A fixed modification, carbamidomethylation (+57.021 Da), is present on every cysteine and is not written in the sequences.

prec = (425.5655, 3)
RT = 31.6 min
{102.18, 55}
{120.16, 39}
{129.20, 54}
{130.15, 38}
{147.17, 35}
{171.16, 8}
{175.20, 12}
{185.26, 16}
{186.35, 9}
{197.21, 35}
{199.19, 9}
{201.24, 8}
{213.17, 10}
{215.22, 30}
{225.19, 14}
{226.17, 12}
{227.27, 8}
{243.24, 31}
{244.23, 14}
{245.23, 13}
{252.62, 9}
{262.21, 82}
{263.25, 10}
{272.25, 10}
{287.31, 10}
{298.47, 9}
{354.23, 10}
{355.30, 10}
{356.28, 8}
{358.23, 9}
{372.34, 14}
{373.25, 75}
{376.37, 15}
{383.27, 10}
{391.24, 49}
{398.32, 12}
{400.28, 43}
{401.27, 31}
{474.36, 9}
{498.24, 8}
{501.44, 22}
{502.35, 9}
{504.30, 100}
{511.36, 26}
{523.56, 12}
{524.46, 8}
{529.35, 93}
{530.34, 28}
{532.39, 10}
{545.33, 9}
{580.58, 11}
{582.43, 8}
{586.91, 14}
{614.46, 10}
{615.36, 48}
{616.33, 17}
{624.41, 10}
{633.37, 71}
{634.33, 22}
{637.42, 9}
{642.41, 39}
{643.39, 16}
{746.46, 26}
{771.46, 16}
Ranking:
  KTGLELEIEDK, probability 60%
Observed mass: 1273.675 Da
Annotated peaks: none made

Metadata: Fragmentation: HCD. Source: synthetic peptides.